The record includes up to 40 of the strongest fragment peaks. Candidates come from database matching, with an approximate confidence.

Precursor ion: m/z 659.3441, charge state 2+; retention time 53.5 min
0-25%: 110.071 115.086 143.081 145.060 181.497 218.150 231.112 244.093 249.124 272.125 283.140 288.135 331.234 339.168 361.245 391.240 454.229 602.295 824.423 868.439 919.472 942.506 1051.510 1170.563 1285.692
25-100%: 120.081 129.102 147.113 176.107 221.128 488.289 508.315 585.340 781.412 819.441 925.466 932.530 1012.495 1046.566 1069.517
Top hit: AAENIC(cam)NTLLAK - confident
Modified residues: carbamidomethylation on C6
Formula: C55H96N16O19S
Monoisotopic mass: 1316.6758 Da
Share of listed intensity explained: 27%
Bond coverage: 7 of 11
Protein: Dynein light intermediate chain (TGME49_247600, S8ERU0)
Residues: 303-314
Precursor neutral mass: 1316.674 Da
Labelled peaks:
ion	m/z
a2	115.086
y1-H2O	129.102
b2	143.081
y1	147.113
y2	218.150
b3	272.125
y3	331.234
y7	819.441
y8	932.530
y9	1046.566

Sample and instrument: The sample comes from Toxoplasma gondii ME49. Experimental condition: strain: ME49; extract: in-gel tryptic digest. The sample was digested using trypsin. Instrument = Orbitrap Eclipse.